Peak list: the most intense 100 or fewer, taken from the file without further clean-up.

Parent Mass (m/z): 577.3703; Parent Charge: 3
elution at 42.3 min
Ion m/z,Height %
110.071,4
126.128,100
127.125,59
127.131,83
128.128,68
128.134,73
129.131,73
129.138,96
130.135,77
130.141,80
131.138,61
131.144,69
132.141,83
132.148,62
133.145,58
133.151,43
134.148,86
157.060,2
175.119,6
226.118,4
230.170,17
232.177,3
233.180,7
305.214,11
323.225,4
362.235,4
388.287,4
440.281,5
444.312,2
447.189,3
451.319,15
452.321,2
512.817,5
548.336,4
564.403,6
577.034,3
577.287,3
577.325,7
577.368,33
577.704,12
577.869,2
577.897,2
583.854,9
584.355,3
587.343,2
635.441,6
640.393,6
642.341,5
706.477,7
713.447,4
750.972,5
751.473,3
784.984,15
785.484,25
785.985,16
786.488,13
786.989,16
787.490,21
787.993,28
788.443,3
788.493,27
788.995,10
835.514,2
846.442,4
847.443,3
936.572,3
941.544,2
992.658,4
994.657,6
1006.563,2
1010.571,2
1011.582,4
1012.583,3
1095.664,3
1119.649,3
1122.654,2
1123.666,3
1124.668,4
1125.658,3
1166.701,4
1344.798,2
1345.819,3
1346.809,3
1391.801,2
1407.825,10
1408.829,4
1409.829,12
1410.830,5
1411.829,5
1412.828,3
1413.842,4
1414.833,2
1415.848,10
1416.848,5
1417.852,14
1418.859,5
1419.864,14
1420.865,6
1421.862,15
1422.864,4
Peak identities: 126.128 reporter ion; 127.125 reporter ion; 127.131 reporter ion; 128.128 reporter ion; 128.134 reporter ion; 129.131 reporter ion; 129.138 reporter ion; 130.135 reporter ion; 130.141 reporter ion; 131.138 reporter ion; 131.144 reporter ion; 132.141 reporter ion; 132.148 reporter ion; 133.145 reporter ion; 133.151 reporter ion; 134.148 reporter ion; 305.214 cleaved tag; 362.235 b1; 451.319 y1; 452.321 y1 isotope; 512.817 b4^2+; 548.336 b5^2+; 564.403 y2; 577.368 precursor^3+; 577.704 precursor^3+ isotope; 583.854 b6^2+; 584.355 b6^2+ isotope; 635.441 y3; 640.393 b7^2+; 706.477 y4; 835.514 y5; 936.572 y6; 1095.664 b5; 1166.701 b6
Top candidate: [TMTpro]-GK[TMTpro]TEAAIK[TMTpro]
Confidence: confident, 99%
Mods: a TMTpro tag on the N-terminus, a TMTpro tag on K2 and a TMTpro tag on K8
Calculated monoisotopic mass: 1729.0920 Da
Mass error: -1.7 ppm
Backbone bonds with an ion: 7 of 7
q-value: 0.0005
Organism: Homo sapiens
Order not fixed by the main ion series: none

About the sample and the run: The sample was taken from Homo sapiens. Peptides were produced with trypsin as the protease. Instrument used: Orbitrap Exploris 480. Fragmentation used: HCD.